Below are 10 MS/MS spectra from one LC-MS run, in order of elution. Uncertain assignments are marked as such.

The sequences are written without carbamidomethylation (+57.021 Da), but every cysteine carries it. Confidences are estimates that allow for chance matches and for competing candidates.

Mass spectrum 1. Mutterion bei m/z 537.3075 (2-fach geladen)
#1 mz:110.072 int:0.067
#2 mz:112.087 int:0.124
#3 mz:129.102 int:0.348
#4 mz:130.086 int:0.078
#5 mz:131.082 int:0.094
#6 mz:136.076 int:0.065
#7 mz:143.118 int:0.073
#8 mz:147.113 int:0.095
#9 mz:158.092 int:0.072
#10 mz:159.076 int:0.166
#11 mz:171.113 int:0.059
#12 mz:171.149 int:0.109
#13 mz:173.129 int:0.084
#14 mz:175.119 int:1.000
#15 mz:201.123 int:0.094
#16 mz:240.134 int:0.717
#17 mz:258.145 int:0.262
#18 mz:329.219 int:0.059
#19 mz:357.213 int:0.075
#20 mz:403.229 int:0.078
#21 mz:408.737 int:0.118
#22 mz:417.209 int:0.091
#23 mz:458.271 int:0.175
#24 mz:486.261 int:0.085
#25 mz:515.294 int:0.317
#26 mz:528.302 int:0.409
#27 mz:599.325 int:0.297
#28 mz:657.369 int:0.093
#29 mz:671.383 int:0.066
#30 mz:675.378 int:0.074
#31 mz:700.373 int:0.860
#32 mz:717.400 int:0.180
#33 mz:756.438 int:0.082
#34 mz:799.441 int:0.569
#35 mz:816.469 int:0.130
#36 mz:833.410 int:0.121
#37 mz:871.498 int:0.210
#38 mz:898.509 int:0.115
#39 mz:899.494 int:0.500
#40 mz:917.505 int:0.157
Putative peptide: GTVVTGRVER
Probability correct: 85%
Modifications: none
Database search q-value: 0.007
Annotated peaks: Imm-R-NH3 = 112.09, a2+ = 131.08, y1-NH3+ = 158.09, b2+ = 159.08, int(TV-CO) = 173.13, y1+ = 175.12, int(TV) = 201.12, b3-H2O+ = 240.13, b3+ = 258.15, a4+ = 329.22, b4+ = 357.21, y3+ = 403.23, y7++ = 408.74, y8++ = 458.27, p-H2O++ = 528.30, y5-NH3+ = 599.33, b7+ = 671.38, y6-NH3+ = 700.37, y6+ = 717.40, y7-NH3+ = 799.44, y7+ = 816.47, a9+ = 871.50, y8-NH3+ = 898.51, b9+ = 899.49

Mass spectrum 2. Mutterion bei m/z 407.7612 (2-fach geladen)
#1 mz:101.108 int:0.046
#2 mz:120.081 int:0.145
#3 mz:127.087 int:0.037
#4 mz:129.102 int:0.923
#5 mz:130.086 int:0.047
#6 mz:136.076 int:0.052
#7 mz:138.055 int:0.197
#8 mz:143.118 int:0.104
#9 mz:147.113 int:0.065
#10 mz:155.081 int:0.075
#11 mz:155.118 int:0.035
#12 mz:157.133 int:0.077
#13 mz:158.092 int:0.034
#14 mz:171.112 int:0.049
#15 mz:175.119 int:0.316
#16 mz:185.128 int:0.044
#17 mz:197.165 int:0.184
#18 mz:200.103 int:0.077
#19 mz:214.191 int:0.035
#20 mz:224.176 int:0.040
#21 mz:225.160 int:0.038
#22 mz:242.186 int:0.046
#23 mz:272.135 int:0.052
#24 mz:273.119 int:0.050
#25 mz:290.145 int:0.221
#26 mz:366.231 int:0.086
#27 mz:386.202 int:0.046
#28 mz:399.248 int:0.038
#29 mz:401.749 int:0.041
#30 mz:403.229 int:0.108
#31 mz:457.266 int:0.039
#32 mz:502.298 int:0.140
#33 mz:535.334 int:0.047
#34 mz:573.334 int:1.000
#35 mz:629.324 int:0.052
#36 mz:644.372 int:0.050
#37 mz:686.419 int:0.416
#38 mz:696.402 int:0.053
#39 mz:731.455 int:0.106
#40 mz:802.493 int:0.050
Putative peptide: KIAVLDR
Probability correct: 98%
Modifications: none
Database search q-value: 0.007
Annotated peaks: a1+ = 101.11, int(AV-CO) = 143.12, int(IA-CO) = 157.13, y1-NH3+ = 158.09, int(AV) = 171.11, y1+ = 175.12, int(IA) = 185.13, a2+ = 214.19, b2-H2O+ = 224.18, b2-NH3+ = 225.16, b2+ = 242.19, y2-H2O+ = 272.14, y2-NH3+ = 273.12, y2+ = 290.15, y3-NH3+ = 386.20, p-NH3++ = 399.25, y3+ = 403.23, y4+ = 502.30, y5+ = 573.33, y6+ = 686.42

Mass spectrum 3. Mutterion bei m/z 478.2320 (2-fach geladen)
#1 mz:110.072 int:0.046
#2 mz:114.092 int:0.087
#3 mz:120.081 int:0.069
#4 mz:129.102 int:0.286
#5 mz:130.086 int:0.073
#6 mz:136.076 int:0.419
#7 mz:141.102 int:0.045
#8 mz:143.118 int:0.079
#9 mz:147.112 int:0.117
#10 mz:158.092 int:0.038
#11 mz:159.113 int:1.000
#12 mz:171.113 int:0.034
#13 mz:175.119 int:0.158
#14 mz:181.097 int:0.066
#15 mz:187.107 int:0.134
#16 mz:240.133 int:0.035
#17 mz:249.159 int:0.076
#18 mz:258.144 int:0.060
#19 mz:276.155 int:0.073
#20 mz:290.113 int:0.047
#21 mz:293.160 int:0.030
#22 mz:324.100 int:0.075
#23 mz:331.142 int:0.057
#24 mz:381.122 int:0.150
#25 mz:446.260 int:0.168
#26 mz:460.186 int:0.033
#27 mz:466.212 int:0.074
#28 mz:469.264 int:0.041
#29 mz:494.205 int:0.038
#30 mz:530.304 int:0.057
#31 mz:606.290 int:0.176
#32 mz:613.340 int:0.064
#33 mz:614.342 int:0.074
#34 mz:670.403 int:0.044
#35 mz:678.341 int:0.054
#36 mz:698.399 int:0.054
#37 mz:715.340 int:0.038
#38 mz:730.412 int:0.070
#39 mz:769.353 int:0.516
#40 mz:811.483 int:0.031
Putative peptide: SVYCGIEK
Probability correct: 90%
Modifications: only the fixed ones
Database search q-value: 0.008
Annotated peaks: y1-H2O+ = 129.10, y1-NH3+ = 130.09, Imm-Y = 136.08, int(GI-CO) = 143.12, y1+ = 147.11, a2+ = 159.11, int(GI) = 171.11, b2+ = 187.11, y2-H2O+ = 258.14, y2+ = 276.16, int(YC) = 324.10, int(CGI) = 331.14, int(YCG) = 381.12, y4+ = 446.26, int(CGIE) = 460.19, int(YCGI) = 494.21, y5+ = 606.29, y6+ = 769.35

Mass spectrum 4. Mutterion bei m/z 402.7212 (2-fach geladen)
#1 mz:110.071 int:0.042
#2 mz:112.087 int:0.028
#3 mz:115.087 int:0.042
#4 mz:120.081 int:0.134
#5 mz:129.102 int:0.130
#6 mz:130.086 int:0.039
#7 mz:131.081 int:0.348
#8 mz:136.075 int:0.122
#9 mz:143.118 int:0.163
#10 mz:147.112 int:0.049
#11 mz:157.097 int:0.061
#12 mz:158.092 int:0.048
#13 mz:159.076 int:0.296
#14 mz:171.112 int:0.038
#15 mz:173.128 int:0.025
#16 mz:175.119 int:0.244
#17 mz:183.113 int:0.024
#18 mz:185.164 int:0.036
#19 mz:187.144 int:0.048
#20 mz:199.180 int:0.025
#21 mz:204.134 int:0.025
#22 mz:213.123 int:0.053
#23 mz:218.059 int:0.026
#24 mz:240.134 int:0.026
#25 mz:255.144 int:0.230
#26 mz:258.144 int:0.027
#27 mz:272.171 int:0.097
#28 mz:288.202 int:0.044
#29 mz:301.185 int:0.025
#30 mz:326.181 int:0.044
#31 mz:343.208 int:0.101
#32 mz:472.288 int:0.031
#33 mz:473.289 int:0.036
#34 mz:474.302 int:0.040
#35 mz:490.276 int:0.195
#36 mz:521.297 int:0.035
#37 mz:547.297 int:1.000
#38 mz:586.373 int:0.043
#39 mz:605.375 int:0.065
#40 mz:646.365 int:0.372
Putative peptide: SAVGFAPR
Probability correct: 95%
Modifications: none
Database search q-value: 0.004
Annotated peaks: Imm-R-NH3 = 112.09, Imm-F = 120.08, int(VG-CO) = 129.10, a2+ = 131.08, int(AV-CO) = 143.12, int(VG) = 157.10, y1-NH3+ = 158.09, b2+ = 159.08, int(AV) = 171.11, y1+ = 175.12, b3-H2O+ = 240.13, y2-NH3+ = 255.14, b3+ = 258.14, y2+ = 272.17, y3-NH3+ = 326.18, y3+ = 343.21, y4+ = 490.28, y5+ = 547.30, y6+ = 646.37

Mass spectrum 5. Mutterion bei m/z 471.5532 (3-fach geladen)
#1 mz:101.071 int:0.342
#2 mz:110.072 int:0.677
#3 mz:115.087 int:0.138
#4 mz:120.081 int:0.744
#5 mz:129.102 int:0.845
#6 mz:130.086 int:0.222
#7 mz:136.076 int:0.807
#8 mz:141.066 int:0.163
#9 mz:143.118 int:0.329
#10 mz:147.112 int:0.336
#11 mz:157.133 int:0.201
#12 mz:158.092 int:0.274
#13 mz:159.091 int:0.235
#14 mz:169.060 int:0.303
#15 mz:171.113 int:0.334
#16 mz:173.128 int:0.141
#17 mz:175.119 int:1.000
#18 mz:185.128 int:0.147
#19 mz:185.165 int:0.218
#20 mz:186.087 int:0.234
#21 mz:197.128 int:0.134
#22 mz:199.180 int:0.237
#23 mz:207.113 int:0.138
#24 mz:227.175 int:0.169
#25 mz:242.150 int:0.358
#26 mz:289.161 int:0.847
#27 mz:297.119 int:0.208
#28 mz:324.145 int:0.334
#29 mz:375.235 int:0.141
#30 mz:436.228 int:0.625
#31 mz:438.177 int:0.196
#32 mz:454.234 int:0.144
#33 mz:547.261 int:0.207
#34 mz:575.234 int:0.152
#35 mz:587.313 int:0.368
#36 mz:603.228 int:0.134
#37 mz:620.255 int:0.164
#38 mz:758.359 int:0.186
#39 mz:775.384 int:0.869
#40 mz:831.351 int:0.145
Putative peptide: EGQWHPNQFGGR
Probability correct: 90%
Modifications: none
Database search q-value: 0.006
Annotated peaks: Imm-Q = 101.07, Imm-H = 110.07, Imm-F = 120.08, y1-NH3+ = 158.09, Imm-W = 159.09, b2-H2O+ = 169.06, y1+ = 175.12, int(GQ) = 186.09, y3+ = 289.16, b3-H2O+ = 297.12, int(WH) = 324.15, y4+ = 436.23, y5-NH3+ = 547.26, b5-H2O+ = 620.26, y7-NH3+ = 758.36, y7+ = 775.38, b7-H2O+ = 831.35

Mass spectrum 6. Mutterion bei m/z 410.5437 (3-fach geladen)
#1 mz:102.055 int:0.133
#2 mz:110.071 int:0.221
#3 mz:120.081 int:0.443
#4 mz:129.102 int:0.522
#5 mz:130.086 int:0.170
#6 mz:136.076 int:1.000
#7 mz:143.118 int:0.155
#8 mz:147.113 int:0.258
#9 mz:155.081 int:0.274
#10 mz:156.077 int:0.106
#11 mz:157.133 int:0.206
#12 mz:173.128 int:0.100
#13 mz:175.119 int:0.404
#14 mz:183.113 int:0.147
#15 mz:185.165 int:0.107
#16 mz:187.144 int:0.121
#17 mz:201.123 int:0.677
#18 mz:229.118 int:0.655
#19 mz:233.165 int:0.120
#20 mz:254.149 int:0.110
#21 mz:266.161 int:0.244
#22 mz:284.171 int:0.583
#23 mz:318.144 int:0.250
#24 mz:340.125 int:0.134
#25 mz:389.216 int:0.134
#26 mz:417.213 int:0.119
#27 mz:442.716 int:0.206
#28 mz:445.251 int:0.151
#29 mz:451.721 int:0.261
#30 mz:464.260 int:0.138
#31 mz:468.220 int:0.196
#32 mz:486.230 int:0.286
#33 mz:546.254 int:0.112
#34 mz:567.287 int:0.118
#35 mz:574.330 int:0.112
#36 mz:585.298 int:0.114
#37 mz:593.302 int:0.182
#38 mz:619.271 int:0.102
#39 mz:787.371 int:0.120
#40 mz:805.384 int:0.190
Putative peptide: no reliable match

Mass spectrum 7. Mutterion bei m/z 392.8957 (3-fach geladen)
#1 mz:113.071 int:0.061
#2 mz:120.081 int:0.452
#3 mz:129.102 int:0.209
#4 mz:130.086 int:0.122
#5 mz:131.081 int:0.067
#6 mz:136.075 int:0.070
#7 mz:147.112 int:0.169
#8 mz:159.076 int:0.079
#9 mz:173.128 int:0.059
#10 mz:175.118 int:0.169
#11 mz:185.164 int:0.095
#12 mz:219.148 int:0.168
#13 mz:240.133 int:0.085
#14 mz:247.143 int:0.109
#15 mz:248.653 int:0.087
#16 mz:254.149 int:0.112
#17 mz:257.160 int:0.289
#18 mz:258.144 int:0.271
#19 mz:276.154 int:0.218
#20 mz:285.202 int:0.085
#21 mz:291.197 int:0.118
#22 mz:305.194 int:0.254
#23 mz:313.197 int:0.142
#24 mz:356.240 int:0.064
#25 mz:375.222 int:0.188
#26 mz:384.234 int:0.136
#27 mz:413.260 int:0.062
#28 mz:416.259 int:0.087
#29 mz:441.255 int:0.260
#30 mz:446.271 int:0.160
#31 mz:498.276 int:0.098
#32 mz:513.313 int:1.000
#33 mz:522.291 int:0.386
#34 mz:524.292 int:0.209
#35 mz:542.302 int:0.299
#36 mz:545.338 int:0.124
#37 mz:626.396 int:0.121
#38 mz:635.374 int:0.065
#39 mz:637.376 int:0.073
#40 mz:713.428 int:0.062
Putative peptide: RGVAGTIFVEK
Probability correct: 99%
Modifications: none
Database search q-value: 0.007
Annotated peaks: Imm-F = 120.08, y1-H2O+ = 129.10, y1-NH3+ = 130.09, int(GT-CO) = 131.08, y1+ = 147.11, int(GT) = 159.08, int(FV-CO) = 219.15, int(FV) = 247.14, y2-H2O+ = 258.14, y2+ = 276.15, a3+ = 285.20, b3+ = 313.20, a4+ = 356.24, y3+ = 375.22, b4+ = 384.23, a5+ = 413.26, b5+ = 441.26, y4+ = 522.29, b6-H2O+ = 524.29, b6+ = 542.30, y5+ = 635.37, b7-H2O+ = 637.38

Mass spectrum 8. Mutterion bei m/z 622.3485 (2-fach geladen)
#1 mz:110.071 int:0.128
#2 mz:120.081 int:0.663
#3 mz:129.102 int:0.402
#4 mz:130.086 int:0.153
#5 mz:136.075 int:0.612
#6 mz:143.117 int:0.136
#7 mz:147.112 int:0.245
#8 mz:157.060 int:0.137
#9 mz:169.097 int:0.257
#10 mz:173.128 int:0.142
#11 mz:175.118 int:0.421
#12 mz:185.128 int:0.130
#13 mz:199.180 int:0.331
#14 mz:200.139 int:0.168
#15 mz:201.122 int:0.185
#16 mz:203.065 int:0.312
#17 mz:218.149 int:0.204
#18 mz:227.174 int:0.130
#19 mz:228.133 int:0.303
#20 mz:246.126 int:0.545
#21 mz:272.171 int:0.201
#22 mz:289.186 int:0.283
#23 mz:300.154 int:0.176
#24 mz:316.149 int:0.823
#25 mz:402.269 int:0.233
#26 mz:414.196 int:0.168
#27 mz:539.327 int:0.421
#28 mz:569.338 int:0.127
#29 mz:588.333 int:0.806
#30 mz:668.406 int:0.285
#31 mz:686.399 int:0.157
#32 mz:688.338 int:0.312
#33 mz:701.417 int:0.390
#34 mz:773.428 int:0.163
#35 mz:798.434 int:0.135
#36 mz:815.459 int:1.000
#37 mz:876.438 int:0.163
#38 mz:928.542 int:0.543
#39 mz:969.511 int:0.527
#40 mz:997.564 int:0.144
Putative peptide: none found

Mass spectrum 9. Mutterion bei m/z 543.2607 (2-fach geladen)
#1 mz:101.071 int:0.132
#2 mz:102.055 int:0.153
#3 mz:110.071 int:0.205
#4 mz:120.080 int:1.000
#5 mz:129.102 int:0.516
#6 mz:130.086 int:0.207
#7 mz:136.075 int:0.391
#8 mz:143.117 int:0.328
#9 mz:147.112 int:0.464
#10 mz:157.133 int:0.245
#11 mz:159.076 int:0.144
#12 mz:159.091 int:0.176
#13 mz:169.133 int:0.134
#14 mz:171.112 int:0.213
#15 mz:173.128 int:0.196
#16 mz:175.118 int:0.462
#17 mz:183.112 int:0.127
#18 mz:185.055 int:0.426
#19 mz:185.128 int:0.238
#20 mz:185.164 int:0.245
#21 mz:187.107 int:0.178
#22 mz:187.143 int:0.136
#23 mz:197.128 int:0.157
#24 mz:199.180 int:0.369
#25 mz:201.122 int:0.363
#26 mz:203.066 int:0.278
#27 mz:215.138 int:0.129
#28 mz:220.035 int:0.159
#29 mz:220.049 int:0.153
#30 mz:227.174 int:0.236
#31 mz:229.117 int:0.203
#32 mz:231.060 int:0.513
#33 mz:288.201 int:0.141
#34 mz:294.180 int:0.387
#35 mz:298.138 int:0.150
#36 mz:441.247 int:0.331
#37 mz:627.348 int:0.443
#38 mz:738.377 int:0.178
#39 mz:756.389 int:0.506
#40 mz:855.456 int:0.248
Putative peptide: none found

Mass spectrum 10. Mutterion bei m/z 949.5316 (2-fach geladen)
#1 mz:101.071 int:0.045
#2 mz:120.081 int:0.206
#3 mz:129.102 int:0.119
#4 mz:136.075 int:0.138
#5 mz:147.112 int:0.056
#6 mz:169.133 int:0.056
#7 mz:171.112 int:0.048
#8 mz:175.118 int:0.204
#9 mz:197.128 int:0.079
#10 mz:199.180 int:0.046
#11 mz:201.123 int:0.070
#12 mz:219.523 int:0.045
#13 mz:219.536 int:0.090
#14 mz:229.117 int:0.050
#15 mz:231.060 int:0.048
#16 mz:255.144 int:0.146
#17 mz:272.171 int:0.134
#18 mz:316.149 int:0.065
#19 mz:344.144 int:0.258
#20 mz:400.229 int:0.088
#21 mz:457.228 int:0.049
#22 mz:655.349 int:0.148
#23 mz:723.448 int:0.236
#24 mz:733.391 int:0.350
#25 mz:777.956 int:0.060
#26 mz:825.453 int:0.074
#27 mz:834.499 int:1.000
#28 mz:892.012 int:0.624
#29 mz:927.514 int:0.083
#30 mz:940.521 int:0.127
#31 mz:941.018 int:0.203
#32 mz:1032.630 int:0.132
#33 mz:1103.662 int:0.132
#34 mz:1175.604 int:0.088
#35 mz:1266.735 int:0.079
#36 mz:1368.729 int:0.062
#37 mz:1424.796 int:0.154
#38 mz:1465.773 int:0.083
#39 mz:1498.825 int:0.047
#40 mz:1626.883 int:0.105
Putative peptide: none found

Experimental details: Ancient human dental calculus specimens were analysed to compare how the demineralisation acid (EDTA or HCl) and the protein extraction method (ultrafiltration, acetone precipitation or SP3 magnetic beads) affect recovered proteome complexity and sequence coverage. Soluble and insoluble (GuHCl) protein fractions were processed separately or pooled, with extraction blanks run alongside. Sample details: organism: Homo sapiens; material: ancient dental calculus; protein fraction: insoluble (GuHCl). Protease for the digest: trypsin.